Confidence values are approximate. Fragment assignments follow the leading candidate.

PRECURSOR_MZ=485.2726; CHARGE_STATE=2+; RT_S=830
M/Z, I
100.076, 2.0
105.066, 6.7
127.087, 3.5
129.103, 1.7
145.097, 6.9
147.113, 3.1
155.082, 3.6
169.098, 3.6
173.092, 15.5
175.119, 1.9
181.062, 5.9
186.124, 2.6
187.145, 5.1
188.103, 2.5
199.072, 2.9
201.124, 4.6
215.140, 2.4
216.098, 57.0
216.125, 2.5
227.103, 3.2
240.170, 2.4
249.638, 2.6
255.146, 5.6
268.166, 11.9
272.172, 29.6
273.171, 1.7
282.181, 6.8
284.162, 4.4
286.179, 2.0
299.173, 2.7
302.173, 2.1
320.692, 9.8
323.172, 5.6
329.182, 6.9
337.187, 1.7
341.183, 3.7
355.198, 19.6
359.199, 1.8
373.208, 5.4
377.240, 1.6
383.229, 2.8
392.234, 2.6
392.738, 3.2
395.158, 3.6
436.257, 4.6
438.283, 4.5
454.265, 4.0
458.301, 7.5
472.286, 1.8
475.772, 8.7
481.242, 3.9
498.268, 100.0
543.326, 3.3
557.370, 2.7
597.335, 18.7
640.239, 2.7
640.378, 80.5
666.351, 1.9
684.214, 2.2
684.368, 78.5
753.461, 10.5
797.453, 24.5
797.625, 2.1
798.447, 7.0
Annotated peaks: y1+ at 175.119 | y2+ at 272.172 | y4+ at 498.268 | y4++ at 249.638 | y5+ at 597.335 | y5++ at 299.173 | y6+ at 684.368 | y7+ at 797.453 | b2+ at 173.092 | b3+ at 286.179 | b4+ at 373.208 | y2-NH3+ at 255.146 | y4-NH3+ at 481.242 | b2-H2O+ at 155.082 | b3-H2O+ at 268.166 | b4-H2O+ at 355.198 | b5-H2O+ at 454.265 | a2+ at 145.097 | internal-TI-CO at 187.145 | internal-IS at 201.124 | internal-TI at 215.140 | internal-PE at 227.103 | internal-SVP at 284.162 | internal-TIS at 302.173
ID: ATISVPEPR
Confidence in the match: 0.99
Modifications: none
Mass error: +1.6 ppm
Bond coverage: 6 of 8
Neutral mass: 968.531 Da
Order taken from the database: A1-T2, P6-E7

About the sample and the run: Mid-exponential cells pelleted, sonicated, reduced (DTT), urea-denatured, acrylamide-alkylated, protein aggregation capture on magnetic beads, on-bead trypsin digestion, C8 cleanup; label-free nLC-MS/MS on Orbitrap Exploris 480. Conditions of this sample: organism: Desulfofundulus kuznetsovii; strain: TPOSR; material: cells; genotype: wild type; treatment: electron donor: butanol; dose: 5 mM; medium: sulfate basal medium with cobalt and vitamin B12; time: mid-exponential phase; setting: 55 °C. Proteolysis was carried out with trypsin. Spectra from Orbitrap Exploris 480, fragmentation method HCD.